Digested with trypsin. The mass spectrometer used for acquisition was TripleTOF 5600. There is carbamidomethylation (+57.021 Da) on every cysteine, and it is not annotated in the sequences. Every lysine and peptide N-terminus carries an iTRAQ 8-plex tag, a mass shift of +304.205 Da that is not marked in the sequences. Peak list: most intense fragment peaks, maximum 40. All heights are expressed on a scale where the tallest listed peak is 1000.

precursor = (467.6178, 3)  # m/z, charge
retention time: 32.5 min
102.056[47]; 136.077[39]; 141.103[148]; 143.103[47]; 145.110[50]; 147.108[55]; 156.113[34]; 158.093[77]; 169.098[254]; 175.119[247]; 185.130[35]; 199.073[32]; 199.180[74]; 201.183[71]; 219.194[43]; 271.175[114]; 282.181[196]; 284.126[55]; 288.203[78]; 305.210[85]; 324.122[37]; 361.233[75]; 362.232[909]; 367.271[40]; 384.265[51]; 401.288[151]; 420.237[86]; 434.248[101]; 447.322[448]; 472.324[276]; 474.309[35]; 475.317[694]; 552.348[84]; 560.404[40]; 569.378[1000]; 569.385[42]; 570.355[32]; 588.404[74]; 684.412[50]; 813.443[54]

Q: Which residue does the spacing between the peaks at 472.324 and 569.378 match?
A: The gap comes to 97.054. The residue that fits is proline (P), residue mass 97.053.

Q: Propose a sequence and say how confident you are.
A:
1. GLIEDPALIR (near certain)

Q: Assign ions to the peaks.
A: 102.056: immonium E, 141.103: PA-CO internal, 158.093: y1-NH3, 169.098: PA internal, 175.119: y1, 185.130: AL internal, 271.175: y2-NH3, 282.181: PAL internal, 284.126: DPA internal, 288.203: y2, 305.210: tag ion, 362.232: b1, 384.265: y3-NH3, 401.288: y3, 447.322: a2, 472.324: y4, 475.317: b2, 552.348: y5-NH3, 560.404: a3, 569.378: y5, 588.404: b3, 684.412: y6, 813.443: y7

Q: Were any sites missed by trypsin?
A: The peptide contains none.

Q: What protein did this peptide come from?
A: NADH dehydrogenase [ubiquinone] 1 beta subcomplex subunit 4 (NDUFB4, A0ABI7YHT9), residues 58 to 67.

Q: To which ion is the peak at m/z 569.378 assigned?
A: Peak m/z 569.378 -> y5: the last 5 residues (PALIR), charge 1+.

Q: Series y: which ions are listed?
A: y1, y2, y3, y4, y5, y6 and y7.